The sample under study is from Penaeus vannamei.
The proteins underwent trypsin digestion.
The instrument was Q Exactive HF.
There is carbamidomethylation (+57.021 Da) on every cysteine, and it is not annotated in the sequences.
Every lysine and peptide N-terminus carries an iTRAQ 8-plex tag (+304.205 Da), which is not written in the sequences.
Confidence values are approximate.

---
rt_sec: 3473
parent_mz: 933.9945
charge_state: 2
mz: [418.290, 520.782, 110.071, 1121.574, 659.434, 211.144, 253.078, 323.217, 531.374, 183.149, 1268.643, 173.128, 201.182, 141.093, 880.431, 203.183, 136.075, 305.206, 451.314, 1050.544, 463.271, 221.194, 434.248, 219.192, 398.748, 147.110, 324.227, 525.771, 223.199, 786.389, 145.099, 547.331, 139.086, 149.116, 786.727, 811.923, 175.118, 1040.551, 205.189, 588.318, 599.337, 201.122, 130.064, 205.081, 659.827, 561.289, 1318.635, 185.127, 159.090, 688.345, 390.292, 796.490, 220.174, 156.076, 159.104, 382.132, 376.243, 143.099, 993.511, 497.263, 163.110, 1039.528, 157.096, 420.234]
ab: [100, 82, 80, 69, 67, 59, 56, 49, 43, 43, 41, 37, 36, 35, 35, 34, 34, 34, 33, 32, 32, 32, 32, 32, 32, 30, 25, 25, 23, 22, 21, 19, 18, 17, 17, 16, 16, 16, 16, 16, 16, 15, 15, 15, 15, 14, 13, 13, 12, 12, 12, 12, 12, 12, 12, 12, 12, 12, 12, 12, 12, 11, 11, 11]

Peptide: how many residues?
Number of residues: 15.

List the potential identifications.
EIMSDLGAFPIIAGE
Estimated confidence: confident

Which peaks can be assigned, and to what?
1121.574  b8
1268.643  b9
880.431  b5
1050.544  b7
434.248  b1
547.331  b2
599.337  y6
205.081  y2
993.511  b6

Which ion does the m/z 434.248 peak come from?
The ion at m/z 434.248 is b1, corresponding to the first residue (E), charge 1+.

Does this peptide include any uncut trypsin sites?
No, none.

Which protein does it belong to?
Cathepsin D-like protein (C7M84_021052, A0A423SAG9), residues 308 to 322.